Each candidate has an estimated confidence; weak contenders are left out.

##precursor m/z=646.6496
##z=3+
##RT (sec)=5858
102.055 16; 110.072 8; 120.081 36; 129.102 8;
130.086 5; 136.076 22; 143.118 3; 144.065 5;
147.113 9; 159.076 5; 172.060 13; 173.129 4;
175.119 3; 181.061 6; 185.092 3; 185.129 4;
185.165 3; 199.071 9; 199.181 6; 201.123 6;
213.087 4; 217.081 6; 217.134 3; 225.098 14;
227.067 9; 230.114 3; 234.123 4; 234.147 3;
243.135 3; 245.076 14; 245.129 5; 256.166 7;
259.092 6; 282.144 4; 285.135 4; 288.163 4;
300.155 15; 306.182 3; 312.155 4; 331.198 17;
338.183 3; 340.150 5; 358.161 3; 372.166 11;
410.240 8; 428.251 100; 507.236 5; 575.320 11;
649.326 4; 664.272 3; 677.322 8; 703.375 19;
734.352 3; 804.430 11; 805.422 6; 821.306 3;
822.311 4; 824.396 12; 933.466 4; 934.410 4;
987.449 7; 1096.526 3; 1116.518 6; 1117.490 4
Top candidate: EDLLSHFYETGAFPPSK
How sure: 99%
Other candidates: none
Chemical formula: C90H128N20O28
Theoretical neutral mass: 1936.9207 Da
Precursor mass error: +3.2 ppm
Explained intensity: 76%
Bonds covered: 12 of 16
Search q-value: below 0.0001
Species: Homo sapiens
Observed mass: 1936.927 Da
Assignments:
a1	102.055
immonium H	110.072
immonium F	120.081
y1-H2O	129.102
y1-NH3	130.086
immonium Y	136.076
y1	147.113
internal-TG	159.076
internal-LS-CO	173.129
internal-PS	185.092
internal-LS	201.123
a2	217.081
internal-FP-CO	217.134
internal-SH	225.098
b2-H2O	227.067
internal-TGA	230.114
y2	234.147
b2	245.076
internal-FP	245.129
internal-PPS	282.144
internal-HF	285.135
y5²⁺	288.163
y3	331.198
internal-LSH	338.183
b3-H2O	340.150
b3	358.161
internal-SHF	372.166
y4-H2O	410.240
y4	428.251
y5	575.320
b6-H2O	677.322
y7	703.375
y13²⁺	734.352
y8	804.430
b7-H2O	824.396
y9	933.466
b8-H2O	987.449
y10	1096.526
b9-H2O	1116.518

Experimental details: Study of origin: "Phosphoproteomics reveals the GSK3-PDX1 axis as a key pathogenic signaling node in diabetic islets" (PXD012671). Species in the dataset: Homo sapiens and Mus musculus. The enzyme used for digestion was trypsin. Setup: Q Exactive, HCD.